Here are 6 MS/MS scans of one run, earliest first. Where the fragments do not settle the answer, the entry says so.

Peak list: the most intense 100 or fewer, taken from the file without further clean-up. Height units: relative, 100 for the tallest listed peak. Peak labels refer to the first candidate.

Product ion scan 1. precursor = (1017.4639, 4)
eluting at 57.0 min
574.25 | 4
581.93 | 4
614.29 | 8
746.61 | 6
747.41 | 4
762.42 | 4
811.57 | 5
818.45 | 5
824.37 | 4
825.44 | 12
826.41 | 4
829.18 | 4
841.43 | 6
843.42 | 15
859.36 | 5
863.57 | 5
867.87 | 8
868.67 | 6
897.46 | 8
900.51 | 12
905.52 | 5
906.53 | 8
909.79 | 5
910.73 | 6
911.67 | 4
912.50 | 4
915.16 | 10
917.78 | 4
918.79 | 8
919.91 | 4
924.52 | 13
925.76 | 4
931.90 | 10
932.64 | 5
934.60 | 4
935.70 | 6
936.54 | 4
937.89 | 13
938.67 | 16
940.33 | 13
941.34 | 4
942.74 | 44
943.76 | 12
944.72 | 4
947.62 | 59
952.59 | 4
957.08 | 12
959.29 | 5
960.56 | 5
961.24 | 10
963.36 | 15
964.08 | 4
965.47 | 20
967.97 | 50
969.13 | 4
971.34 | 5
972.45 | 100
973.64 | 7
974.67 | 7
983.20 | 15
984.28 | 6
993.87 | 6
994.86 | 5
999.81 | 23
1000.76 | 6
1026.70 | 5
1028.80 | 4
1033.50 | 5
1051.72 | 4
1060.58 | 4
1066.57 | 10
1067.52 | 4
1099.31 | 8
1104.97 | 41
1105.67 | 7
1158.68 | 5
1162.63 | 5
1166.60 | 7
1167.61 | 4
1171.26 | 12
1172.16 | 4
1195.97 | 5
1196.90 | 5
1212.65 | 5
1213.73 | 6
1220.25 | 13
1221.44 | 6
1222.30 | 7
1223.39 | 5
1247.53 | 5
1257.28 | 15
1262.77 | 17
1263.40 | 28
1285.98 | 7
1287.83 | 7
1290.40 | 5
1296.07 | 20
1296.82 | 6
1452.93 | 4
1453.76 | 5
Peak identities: b_7 818.45; b_8 905.52; b_9 1033.50; b_10 1162.63; b_15(2+) 867.87; b_20(2+) 1171.26; b_24(3+) 937.89; b_25(3+) 957.08; b_28(3+) 1066.57; b_29(3+) 1104.97; b_33(3+) 1262.77; y_8-18 965.47; b_17(2+) or y_8 983.20
Ranking: {"VARETTC[Carbamidomethyl]SKESNEELTESC[Carbamidomethyl]ETKKLGQSLDC[Carbamidomethyl]NAEVY selected as M+1": "80%", "VARETTC[Carbamidomethyl]SKESN[Deamidated]EELTESC[Carbamidomethyl]ETKKLGQSLDC[Carbamidomethyl]NAEVY": "5%"}
The 1 Da shift has two readings: isotope or deamidation.
Neutral mass: 4065.826 Da (M+1 peak)

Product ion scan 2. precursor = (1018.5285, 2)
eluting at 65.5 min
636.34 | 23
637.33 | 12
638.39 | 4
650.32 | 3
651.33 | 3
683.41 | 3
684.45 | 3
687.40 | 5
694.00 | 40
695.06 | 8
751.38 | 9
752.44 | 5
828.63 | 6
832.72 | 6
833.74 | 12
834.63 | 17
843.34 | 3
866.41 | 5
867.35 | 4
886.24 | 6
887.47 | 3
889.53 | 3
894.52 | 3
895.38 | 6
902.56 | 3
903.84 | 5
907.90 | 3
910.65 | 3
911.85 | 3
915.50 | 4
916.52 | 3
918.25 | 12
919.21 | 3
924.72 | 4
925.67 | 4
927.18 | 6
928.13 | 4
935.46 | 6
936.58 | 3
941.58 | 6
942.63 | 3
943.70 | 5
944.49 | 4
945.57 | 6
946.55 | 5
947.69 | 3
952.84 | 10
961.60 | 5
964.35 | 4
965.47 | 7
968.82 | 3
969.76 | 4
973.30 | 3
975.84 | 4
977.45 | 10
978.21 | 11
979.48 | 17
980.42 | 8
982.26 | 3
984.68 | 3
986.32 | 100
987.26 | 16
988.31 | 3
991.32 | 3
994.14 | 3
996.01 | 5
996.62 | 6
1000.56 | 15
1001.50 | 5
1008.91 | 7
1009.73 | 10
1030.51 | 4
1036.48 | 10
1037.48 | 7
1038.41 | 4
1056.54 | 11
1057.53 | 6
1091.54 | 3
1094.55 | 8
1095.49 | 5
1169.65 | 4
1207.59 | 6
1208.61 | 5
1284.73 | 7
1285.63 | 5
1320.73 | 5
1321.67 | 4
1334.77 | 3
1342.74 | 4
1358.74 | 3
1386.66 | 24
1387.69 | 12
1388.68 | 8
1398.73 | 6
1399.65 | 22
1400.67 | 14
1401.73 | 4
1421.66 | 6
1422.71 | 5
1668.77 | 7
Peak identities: y_5 637.33; y_6 751.38; y_7 866.41; y_8 979.48; y_9 1094.55; y_10 1207.59; y_11 1320.73; y_12 1421.66; y_16(2+) 918.25; b_9 941.58; b_10 1056.54; b_11 1169.65; b_12 1284.73; b_13 1398.73; a_7 687.40; y_5 M+1 638.39; y_6 M+1 752.44; y_7 M+1 867.35; b_9 M+1 942.63; y_8 M+1 980.42; b_10 M+1 1057.53; y_9 M+1 1095.49; y_10 M+1 1208.61; b_12 M+1 1285.63; y_11 M+1 1321.67; y_12 M+1 1422.71
Ranking: {"TVGNNKTLLDIDNTRM[Oxidation]TL selected as M+1": "98%"}
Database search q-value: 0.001; Neutral mass: 2035.042 Da (M+1 peak); Order not fixed by the main ion series: T1-V2, G3-K6, T14-L18

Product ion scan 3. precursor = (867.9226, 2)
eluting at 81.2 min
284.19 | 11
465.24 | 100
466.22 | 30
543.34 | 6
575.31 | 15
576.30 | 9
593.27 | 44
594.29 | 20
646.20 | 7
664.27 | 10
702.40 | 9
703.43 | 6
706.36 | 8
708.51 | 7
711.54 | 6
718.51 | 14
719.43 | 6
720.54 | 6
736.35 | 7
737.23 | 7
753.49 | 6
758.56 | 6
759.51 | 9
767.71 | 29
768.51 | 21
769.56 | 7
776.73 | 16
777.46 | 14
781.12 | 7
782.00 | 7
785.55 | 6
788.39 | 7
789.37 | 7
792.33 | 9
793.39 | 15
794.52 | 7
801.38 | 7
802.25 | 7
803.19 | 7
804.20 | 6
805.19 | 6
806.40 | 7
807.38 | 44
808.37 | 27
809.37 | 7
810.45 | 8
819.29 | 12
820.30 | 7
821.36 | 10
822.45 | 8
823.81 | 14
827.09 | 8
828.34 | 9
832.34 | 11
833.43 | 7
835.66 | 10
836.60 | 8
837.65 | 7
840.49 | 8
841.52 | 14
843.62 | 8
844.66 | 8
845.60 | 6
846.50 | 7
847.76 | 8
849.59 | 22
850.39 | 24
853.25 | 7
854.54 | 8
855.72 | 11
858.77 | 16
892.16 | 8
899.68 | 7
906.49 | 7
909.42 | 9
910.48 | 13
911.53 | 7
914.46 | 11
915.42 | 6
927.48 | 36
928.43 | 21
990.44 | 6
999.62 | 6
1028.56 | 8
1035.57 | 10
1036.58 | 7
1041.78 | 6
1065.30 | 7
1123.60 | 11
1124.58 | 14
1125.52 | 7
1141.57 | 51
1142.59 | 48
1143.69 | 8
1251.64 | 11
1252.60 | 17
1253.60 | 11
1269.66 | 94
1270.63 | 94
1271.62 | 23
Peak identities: y_4 465.24; y_5 593.27; y_6 706.36; y_7 807.38; y_8 906.49; y_9 1035.57; b_9 828.34; b_10 927.48; b_11 1028.56; b_12 1141.57; b_13 1269.66; y_7-18 789.37; b_9-18 810.45; b_10-18 909.42; b_10-17 910.48; b_12-18 1123.60; b_12-17 1124.58; b_13-18 1251.64; b_13-17 1252.60; a_7 543.34; y_4 M+1 466.22; y_5 M+1 594.29; y_7 M+1 808.37; b_10-17 M+1 911.53; b_10 M+1 928.43; y_9 M+1 1036.58; b_12-17 M+1 1125.52; b_13-17 M+1 1253.60; b_13 M+1 1270.63
Ranking: {"GALGGNTQEVTLQPGEY selected as M+1": "90%"}
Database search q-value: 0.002; Neutral mass: 1733.831 Da (M+1 peak); Order not fixed by the main ion series: G1-Q8, P14-Y17

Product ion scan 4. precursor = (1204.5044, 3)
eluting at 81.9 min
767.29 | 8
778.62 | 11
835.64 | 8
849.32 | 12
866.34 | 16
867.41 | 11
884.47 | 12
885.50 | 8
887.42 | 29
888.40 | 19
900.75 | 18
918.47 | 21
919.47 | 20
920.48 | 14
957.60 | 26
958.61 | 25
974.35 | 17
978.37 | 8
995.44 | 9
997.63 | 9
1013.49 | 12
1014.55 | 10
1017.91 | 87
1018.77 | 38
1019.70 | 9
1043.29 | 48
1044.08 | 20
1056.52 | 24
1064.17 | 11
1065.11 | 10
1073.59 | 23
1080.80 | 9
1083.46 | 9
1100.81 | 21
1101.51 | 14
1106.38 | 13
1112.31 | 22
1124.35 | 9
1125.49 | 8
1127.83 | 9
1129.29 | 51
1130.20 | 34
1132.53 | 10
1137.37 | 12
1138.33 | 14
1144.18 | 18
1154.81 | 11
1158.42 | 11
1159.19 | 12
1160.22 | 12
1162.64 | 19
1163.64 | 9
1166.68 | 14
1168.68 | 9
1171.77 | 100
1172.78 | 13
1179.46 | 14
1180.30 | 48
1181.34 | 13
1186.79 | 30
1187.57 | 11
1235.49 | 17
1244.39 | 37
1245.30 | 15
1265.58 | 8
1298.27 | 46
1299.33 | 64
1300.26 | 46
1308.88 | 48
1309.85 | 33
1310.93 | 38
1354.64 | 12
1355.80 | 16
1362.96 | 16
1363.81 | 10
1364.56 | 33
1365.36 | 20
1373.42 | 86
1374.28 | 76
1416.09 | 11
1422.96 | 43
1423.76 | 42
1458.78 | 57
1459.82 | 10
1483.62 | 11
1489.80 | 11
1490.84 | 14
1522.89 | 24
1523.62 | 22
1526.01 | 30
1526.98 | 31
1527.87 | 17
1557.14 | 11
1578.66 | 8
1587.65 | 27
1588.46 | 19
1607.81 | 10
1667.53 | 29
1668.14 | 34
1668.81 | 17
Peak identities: y_8 884.47; y_9 1013.49; y_16(2+) 900.75; y_19(2+) 1043.29; y_23(2+) 1244.39; y_24(2+) 1308.88; y_25(2+) 1373.42; y_26(2+) 1422.96; y_28(2+) 1522.89; y_30(2+) 1667.53; b_6 767.29; b_7 866.34; b_9 1124.35; b_11 1354.64; b_23(2+) 1299.33; b_8-17 978.37; b_8 or y_9-18 995.44; y_20(2+) or b_30(3+) 1100.81; y_21(2+) or b_20(2+) 1129.29; y_22(2+) or y_11-18 1179.46; y_8 M+1 885.50; b_9 M+1 1125.49
Ranking: {"NYC[Carbamidomethyl]EEAVEEETGDGLDEDSDRAIEGRTATSEY selected as M+1": "99%"}
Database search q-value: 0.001; Neutral mass: 3610.491 Da (M+1 peak); Order not fixed by the main ion series: N1-Y2, C3-E4, E5-A6, E10-T11, G12-D13, G14-D16, E17-I23, G25-Y32

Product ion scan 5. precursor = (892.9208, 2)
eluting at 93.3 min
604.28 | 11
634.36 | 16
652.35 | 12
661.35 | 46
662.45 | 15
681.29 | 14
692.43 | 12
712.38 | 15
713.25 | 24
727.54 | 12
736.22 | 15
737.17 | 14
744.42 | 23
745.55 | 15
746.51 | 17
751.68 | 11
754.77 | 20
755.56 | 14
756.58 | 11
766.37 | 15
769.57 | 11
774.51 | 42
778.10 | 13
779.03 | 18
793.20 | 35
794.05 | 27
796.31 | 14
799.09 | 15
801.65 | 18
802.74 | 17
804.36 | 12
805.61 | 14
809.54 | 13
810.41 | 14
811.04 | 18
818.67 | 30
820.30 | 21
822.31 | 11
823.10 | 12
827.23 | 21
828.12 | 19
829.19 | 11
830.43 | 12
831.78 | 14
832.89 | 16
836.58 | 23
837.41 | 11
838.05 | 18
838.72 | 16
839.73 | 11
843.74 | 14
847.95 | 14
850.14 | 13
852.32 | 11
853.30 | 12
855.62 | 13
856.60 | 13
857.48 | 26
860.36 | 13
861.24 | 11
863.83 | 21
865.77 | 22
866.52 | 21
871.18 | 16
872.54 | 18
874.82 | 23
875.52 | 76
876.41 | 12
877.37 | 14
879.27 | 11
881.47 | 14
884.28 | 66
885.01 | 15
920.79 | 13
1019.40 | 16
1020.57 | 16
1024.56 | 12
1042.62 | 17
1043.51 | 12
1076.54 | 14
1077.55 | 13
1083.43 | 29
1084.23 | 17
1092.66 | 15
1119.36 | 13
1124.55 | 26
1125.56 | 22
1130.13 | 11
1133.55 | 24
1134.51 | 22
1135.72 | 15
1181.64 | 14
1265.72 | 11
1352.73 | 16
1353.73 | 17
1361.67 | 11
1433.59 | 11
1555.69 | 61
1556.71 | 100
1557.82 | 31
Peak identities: y_7 604.28; y_8 661.35; y_12 1019.40; y_13 1076.54; y_14 1133.55; b_9 652.35; b_11 766.37; b_15 1124.55; b_16 1181.64; b_20 1555.69; b_9-18 634.36; p-18(2+) 884.28; y_8 M+1 662.45; b_15 M+1 1125.56; y_14 M+1 1134.51
Ranking: {"GGPGGVGGLGGPGGFGPGGYPGG": "90%"}
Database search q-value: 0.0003; Neutral mass: 1783.827 Da; Order not fixed by the main ion series: G1-L9, P12-F15, P17-Y20, P21-G23

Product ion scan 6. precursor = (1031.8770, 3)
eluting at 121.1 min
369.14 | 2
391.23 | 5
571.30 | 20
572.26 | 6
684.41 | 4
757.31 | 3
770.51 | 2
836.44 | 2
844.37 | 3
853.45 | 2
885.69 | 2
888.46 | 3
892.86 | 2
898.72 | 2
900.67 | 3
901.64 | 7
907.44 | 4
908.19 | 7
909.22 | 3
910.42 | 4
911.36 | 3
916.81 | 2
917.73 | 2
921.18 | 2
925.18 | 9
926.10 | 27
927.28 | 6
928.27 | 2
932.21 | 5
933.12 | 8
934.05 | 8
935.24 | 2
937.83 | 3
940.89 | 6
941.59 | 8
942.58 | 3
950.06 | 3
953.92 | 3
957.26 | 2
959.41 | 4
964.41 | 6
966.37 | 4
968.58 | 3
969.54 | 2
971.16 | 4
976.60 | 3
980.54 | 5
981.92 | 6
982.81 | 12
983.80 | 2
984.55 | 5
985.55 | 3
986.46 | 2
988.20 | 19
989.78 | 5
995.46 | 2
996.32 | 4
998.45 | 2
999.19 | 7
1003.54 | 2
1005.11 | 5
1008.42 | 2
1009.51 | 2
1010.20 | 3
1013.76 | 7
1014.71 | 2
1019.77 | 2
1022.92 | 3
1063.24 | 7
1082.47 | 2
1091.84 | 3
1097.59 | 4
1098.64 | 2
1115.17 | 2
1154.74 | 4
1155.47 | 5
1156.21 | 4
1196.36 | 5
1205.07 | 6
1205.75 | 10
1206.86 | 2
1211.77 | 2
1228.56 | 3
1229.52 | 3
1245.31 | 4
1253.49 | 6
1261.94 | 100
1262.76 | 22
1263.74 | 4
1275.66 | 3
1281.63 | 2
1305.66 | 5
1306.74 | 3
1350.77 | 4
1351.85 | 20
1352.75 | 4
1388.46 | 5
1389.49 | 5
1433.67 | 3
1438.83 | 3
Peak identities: y_6 571.30; y_7 684.41; y_10 968.58; b_25(2+) 1261.94; b_28(3+) 926.10; b_30(3+) or y_30-17(3+) 988.20; y_6 M+1 572.26; y_10 M+1 969.54
Ranking: {"NTEDKVSHVSTGGGASLELLEGKVLPGVDAL selected as M+1": "90%"}
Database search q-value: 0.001; Neutral mass: 3092.609 Da (M+1 peak); Order not fixed by the main ion series: N1-E21, G22-V24, P26-V28, D29-L31

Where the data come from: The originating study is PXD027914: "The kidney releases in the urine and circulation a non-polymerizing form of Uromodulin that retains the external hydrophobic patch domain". The sample was taken from Homo sapiens. Conditions of this sample: method: Orbitrap Fusion Lumos, chymotrypsin digest, CID. Protein cleavage by chymotrypsin. Fragmentation by CID. Expect fragment mass errors of up to 0.5 m/z.